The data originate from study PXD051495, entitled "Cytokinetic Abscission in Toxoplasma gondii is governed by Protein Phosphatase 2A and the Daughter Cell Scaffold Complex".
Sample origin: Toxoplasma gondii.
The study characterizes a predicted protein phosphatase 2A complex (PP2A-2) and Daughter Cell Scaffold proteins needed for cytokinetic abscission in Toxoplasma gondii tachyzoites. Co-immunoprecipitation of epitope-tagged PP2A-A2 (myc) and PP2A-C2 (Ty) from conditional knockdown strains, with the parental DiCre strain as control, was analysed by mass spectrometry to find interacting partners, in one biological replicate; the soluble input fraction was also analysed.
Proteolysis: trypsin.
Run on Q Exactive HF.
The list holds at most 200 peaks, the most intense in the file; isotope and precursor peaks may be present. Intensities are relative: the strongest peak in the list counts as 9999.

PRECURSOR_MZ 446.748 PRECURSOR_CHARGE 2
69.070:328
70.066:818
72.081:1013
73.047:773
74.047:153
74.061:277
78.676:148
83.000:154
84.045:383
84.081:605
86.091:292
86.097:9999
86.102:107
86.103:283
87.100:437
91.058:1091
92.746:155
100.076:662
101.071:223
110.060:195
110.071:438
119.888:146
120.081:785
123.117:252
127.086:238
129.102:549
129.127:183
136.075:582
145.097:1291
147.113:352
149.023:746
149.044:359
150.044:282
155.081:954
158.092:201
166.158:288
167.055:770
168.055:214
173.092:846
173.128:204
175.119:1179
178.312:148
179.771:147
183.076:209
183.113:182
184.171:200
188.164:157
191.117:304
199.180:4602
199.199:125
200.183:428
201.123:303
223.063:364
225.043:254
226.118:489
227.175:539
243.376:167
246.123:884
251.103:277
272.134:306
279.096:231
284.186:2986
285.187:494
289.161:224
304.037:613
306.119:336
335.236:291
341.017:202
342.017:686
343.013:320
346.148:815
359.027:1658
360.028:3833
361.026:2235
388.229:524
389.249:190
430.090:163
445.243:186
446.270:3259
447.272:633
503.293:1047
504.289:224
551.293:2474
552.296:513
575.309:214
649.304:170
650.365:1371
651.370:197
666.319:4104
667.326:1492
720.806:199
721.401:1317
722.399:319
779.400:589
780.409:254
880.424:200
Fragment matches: 175.119 y1; 289.161 y2; 388.229 y3; 551.293 y4; 666.319 y5; 779.400 y6; 227.175 b2; 158.092 y1-NH3; 272.134 y2-NH3; 199.180 a2; 251.103 internal DY-CO; 279.096 internal DY; 72.081 imm. V; 86.097 imm. L/I; 136.075 imm. Y; 87.100 imm. L/I isotope; 200.183 a2 isotope; 552.296 y4 isotope; 667.326 y5 isotope; 780.409 y6 isotope
Proposed sequence: IIDYVNR, secure
Formula: C40H65N11O12
Matched intensity: 41%
Bonds covered: 6 of 6
Protein match: Clathrin heavy chain (TGME49_290950, S8G8J0)
Residues: 1072-1078
Neutral mass: 891.481 Da
Order taken from the database: none